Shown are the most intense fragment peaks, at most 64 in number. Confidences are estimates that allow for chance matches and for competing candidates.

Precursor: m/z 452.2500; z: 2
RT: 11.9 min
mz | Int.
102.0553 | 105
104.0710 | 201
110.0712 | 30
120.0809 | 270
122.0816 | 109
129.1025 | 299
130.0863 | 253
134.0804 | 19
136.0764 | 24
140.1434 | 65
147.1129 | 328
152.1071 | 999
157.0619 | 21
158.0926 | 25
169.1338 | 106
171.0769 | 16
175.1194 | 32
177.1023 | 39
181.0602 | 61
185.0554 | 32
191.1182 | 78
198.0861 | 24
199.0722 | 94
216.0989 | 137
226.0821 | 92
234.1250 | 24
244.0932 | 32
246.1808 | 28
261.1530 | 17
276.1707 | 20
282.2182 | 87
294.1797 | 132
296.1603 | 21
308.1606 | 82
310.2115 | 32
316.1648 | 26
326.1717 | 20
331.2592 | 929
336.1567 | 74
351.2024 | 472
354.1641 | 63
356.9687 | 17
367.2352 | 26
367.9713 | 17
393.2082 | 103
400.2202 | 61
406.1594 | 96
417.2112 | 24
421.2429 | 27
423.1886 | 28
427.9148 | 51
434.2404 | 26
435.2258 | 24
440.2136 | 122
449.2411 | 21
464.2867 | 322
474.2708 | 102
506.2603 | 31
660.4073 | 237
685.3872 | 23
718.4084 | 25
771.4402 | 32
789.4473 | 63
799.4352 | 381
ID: NEK[Crotonyl]IGFK (prob. 99%)
Mods: crotonylation on K3
Protein: Threonine--tRNA ligase (thrS, Q8XE27)
Organism: Escherichia coli
Peak identities:
y1 147.1129
y2 294.1797
y3 351.2024
y4 464.2867
y5 660.4073
y6 789.4473
b2 244.0932
b3 440.2136
y1-H2O 129.1025
y1-NH3 130.0863
y2-H2O 276.1707
y6-H2O 771.4402
b2-H2O 226.0821
b3-NH3 423.1886
a2 216.0989
internal K[Crotonyl]IG 367.2352
imm. E 102.0553
imm. F 120.0809

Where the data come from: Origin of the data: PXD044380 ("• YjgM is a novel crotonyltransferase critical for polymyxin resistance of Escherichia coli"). Species of origin: Escherichia coli. Experimental condition: material: whole-cell protein; genotype: wild type; extract: crotonyl-lysine peptide enrichment. Proteins were subjected to digestion with trypsin. Fragmentation: HCD; instrument: Q Exactive.